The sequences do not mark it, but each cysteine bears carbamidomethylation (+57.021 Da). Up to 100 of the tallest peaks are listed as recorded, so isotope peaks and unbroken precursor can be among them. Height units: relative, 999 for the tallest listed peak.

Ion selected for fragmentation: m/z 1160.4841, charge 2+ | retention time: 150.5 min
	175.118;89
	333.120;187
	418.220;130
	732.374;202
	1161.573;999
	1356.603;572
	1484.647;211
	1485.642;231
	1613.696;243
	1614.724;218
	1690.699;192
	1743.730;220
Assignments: [(175.118, "y1+"), (333.120, "b3+"), (418.220, "y3+"), (732.374, "y6+"), (1356.603, "y11+"), (1484.647, "y13+"), (1485.642, "y13+ isotope"), (1613.696, "y14+")]
Possible peptides:
#1 NAM[Oxidation]SSAEEGACSFTESLNGWR | 0.90
Chemical formula: C94H142N28O37S2
Monoisotopic mass: 2318.9532 Da
Mass error: +0.2 ppm
Backbone bonds with an ion: 7 of 20
Protein: Phosphogluconate dehydratase (edd, P31961)
Protein positions: 588-608
Taxon: Pseudomonas aeruginosa

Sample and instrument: The sample under study is from Pseudomonas aeruginosa PAO1. Conditions of this sample: material: cells; medium: M9 minimal medium; time: 16 h (mid-log phase). The proteins had been digested by trypsin. Analysis was carried out on Q Exactive.